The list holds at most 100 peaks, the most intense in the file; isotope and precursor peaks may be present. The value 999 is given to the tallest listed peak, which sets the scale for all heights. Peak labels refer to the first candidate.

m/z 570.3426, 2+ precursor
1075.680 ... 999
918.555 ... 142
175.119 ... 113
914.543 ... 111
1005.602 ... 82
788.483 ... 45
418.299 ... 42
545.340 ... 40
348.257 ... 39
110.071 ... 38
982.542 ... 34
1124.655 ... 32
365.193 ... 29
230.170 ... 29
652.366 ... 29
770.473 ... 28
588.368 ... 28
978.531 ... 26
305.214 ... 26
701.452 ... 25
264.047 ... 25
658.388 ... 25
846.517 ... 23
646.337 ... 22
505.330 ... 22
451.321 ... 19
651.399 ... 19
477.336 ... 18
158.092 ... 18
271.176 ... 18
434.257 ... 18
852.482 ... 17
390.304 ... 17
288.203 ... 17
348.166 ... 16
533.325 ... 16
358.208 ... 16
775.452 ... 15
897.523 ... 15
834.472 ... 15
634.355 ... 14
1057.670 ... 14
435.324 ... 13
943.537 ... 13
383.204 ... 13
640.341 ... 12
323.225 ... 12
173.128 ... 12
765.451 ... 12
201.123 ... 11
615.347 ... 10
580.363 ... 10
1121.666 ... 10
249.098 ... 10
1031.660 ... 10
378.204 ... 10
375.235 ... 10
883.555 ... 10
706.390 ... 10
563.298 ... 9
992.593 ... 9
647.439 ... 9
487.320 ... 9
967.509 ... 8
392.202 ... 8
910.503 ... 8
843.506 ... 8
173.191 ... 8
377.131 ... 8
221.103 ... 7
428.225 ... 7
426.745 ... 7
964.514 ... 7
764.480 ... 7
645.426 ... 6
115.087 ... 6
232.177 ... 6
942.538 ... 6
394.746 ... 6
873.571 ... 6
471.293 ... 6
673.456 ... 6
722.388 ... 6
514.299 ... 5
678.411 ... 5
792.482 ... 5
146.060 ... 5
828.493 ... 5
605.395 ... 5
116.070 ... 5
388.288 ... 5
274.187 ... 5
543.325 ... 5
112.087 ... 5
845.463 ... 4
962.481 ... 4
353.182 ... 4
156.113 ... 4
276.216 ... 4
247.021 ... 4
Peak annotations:
112.087 → immonium R-NH3
158.092 → y1-NH3
175.119 → y1
271.176 → y2-NH3
288.203 → y2
305.214 → tag ion
353.182 → y6-NH3(2+)
358.208 → y3-NH3
375.235 → y3
390.304 → a1
418.299 → b1
471.293 → y4-NH3
477.336 → a2
487.320 → b2-H2O
505.330 → b2
588.368 → b3-CH4SO
634.355 → b3-H2O
652.366 → b3
658.388 → y6-CH4SO
701.452 → b4-CH4SO
722.388 → y6
765.451 → b4
788.483 → b5-CH4SO
834.472 → b5-H2O
852.482 → b5
Rank 1: [TMTpro]-LSM[Oxidation]LSIR
How sure: fair
Alternative assignments: [TMTpro]-LSM[Oxidation]LSLR (speculative)
Leucine and isoleucine cannot be told apart here.
Observed mass: 1138.671 Da

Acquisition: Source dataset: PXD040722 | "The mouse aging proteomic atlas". Organism(s): Mus musculus. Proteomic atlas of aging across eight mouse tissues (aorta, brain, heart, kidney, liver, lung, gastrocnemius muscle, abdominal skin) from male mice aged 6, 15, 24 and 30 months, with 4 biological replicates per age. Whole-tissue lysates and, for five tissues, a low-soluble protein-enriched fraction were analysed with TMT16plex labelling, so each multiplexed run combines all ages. For digestion, trypsin was used. Run on Orbitrap Fusion Lumos.